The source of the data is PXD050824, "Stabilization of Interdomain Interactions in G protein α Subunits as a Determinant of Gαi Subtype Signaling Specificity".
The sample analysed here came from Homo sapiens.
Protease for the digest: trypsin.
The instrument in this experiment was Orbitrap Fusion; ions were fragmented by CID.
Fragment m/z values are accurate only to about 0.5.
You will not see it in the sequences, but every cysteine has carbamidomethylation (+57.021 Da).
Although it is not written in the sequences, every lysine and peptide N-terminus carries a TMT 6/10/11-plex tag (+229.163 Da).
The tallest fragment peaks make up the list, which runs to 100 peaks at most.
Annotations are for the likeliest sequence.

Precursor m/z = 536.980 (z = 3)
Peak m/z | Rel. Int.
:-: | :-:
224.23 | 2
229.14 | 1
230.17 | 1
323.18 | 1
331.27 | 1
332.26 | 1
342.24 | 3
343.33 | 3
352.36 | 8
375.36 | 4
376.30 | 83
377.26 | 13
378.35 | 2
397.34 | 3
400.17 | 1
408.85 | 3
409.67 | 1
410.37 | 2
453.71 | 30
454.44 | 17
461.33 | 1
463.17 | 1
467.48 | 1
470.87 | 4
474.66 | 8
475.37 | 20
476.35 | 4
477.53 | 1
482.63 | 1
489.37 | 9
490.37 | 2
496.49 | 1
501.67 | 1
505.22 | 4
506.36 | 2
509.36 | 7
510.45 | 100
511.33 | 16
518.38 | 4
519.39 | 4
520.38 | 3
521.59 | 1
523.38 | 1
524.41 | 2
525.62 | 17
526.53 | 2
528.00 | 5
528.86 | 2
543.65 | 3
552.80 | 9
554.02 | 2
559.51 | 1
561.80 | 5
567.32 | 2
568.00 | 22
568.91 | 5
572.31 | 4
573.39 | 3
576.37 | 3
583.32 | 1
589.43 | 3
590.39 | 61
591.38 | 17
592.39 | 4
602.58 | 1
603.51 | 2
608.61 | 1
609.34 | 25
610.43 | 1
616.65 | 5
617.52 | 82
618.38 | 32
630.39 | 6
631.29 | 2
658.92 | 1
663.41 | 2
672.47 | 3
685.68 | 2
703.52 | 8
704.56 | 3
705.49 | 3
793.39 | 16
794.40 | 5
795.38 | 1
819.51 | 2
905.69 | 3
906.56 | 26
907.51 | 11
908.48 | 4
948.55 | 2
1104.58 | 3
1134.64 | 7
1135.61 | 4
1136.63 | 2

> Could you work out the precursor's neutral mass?
(m/z − 1.00728) × 3 = 1607.918 Da.

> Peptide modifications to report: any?
Yes. Modification entry: oxidation on M1.

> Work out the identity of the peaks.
{"y1 +K": 376.30, "y3 +NT": 591.38, "y5 +MA": 793.39, "y5(2+)": 397.34, "y6 +L": 906.56, "y6(2+)": 453.71, "y7(2+) +I": 510.45, "b3 +M[+15.9949]VN": 590.39, "b4 +I": 703.52, "b5(2+) +L": 408.85, "b9(2+)": 617.52, "b3-18": 572.31, "y3 iso1": 592.39, "b4 iso1": 704.56, "y5 iso1": 794.40, "y6 iso1": 907.51}

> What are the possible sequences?
  M[+15.9949]VNILMANTK - 0.98

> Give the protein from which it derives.
TOG array regulator of axonemal microtubules protein 2 (TOGARAM2, Q6ZUX3), residues 677 to 686.